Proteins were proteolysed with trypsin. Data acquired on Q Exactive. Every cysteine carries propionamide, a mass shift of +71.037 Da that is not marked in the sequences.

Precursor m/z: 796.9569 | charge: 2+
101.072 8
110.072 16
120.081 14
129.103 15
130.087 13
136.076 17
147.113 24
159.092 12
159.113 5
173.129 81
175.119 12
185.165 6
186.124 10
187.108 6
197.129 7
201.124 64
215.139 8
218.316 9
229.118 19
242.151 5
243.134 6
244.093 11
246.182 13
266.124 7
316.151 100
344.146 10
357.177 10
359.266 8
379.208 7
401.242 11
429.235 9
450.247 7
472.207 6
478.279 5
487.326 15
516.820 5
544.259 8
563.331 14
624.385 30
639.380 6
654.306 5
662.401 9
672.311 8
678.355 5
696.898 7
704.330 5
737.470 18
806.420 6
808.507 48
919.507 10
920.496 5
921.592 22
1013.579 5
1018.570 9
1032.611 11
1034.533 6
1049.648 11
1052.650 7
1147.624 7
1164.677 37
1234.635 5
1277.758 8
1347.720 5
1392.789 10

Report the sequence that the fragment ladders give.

The 2+ precursor ion, m/z 796.9569, has neutral mass 1591.899 Da.

Series: y; read from: C-terminus; start: water plus a proton (19.018):
y1 147.113: +128.095 = K
y2 246.182: +99.069 = V
y3 359.266: +113.084 = L/I
y4 487.326: +128.060 = Q
y5 624.385: +137.059 = H
y6 737.470: +113.085 = L/I
y7 808.507: +71.037 = A
y8 921.592: +113.085 = L/I
y9 1049.648: +128.056 = Q
y10 1164.677: +115.029 = D
y11 1277.758: +113.081 = L/I
y12 1392.789: +115.031 = D
The last y ion falls 200.12 short of MH+, which corresponds to possibly L/I + S, or T + V

b series, reading in from the N-terminus, initial value a proton (1.007):
b2 201.124: +200.117 = possibly L/I + S, or T + V
b3 316.151: +115.027 = D
b4 429.235: +113.084 = L/I
b5 544.259: +115.024 = D
b 1234.635: +690.376 = a gap, left open
b 1347.720: +113.085 = L/I
Delta mass, final b ion to full peptide (MH+ minus water): 227.18 = possibly K + V

Reading, N- to C-terminus: [gap 200.117]DLDQLALHQLVK (unresolved stretches are given as masses). Any L could be I.

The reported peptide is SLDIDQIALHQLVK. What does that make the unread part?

SL accounts for the 200.117 gap (calc. 200.116).
The whole peptide comes to 1591.893 Da, against 1591.899 measured.

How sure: high, 99%
Assignments: 101.072 (immonium Q), 110.072 (immonium H), 129.103 (y1-H2O+), 130.087 (y1-NH3+), 147.113 (y1+), 173.129 (a2+), 201.124 (b2+), 229.118 (int. LD), 242.151 (int. QI), 244.093 (int. DQ), 246.182 (y2+), 266.124 (int. HQ), 316.151 (b3+), 344.146 (int. DID), 357.177 (int. IDQ), 359.266 (y3+), 379.208 (int. LHQ), 401.242 (a4+), 429.235 (b4+), 450.247 (int. ALHQ), 472.207 (int. DIDQ), 478.279 (int. HQLV), 487.326 (y4+), 516.820 (y9-NH3++), 544.259 (b5+), 624.385 (y5+), 639.380 (y11++), 654.306 (b6-H2O+), 696.898 (y12++), 737.470 (y6+), 808.507 (y7+), 921.592 (y8+), 1049.648 (y9+), 1164.677 (y10+), 1234.635 (b11+), 1277.758 (y11+), 1347.720 (b12+), 1392.789 (y12+)